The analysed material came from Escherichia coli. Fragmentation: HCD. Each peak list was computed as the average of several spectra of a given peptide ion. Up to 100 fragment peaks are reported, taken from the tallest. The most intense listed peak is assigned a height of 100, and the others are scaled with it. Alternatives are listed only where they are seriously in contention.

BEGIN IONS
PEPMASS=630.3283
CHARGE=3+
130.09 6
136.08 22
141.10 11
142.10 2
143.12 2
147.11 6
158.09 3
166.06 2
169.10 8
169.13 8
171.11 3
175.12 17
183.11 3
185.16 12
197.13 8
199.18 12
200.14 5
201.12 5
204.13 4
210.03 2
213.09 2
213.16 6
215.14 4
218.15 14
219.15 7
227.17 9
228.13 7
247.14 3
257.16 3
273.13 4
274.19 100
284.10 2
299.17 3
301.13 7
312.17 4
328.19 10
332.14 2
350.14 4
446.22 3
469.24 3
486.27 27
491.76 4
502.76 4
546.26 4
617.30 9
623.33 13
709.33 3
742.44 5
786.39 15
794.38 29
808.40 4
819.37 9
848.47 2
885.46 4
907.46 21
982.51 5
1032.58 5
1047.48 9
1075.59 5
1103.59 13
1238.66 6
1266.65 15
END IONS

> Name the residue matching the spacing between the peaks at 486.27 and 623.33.
Gap: 137.06 | Match: histidine (H) | Residue mass: 137.06

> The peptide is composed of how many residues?
The peptide has 15 residues.

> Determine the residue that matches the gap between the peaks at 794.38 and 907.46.
Spacing 113.08 -> leucine or isoleucine (L/I), residue mass 113.08.

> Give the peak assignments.
y1+ +R: 175.12
y2+ +V: 274.19
y4+ +PD: 486.27
y5+ +H: 623.33
y5++: 312.17
y6+ +Y: 786.39
y7+ +V: 885.46
y8+ +P: 982.51
y8++: 491.76
b2+ +FV: 247.14
b6+: 794.38
b7+ +I: 907.46
b8++ +P: 502.76
b9+ +V: 1103.59
b10+ +Y: 1266.65
b13++ +HPD: 808.40
y1-NH3+: 158.09
y2-NH3+: 257.16
y4-NH3+: 469.24
a2+: 219.15
a9+: 1075.59
a10+: 1238.66
internal PV-CO: 169.13
internal PV: 197.13
internal PD: 213.09
internal YH-CO: 273.13
internal YH: 301.13
internal HPD: 350.14
internal PVYHPD: 709.33
imm. Y: 136.08

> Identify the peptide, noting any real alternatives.
1. FVERFDIPVYHPDVR (confidence 0.99)

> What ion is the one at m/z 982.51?
It is y8+ at m/z 982.51: the last 8 residues (PVYHPDVR), charge 1+.